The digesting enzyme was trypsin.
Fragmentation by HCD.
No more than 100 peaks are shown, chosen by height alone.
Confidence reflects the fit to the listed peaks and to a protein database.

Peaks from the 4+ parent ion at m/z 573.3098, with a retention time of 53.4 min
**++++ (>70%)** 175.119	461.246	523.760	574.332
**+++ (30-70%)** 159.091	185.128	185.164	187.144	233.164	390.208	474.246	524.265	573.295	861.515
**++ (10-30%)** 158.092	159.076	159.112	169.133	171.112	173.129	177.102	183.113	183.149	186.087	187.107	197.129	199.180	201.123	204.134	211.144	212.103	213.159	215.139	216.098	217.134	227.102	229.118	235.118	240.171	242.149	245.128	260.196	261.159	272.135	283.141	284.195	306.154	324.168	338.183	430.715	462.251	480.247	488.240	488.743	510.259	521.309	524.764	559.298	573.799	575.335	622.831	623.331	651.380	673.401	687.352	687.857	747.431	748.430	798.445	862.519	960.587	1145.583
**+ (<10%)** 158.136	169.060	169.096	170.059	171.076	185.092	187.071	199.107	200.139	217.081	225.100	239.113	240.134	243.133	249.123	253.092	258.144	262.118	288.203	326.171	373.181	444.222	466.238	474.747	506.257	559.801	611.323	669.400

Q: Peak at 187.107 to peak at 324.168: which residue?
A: A difference of 137.061 is observed; it matches histidine (H), residue mass 137.059.

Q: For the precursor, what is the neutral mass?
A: By the relation M = (m/z − 1.00728) × 4, M is 2289.210 Da.

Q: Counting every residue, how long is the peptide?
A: Its length is 20 residues.

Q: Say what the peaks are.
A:
  175.12 y1 +R
  390.21 y3 +TN
  461.25 y4 +A
  673.40 y6 +VI
  187.11 b2 +VS
  324.17 b3 +H
  623.33 b5 +WL
  488.24 b8 2+ +NTH
  523.76 b9 2+ +A
  1145.58 b10 +V
  622.83 b11 2+ +V
  687.35 b12 2+ +E
  158.09 y1-NH3
  272.14 y2-NH3
  373.18 y3-NH3
  444.22 y4-NH3
  169.10 b2-H2O
  306.15 b3-H2O
  159.11 a2
  284.20 internal VIA
  326.17 internal VEP
  466.24 internal LNTH
  524.27 internal SHWL
  159.09 W immonium
  462.25 y4 13C
  488.74 b8 2+ 13C
  687.86 b12 2+ 13C

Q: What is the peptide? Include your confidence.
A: VSHWLNTHAVVEPFVIATNR, 99%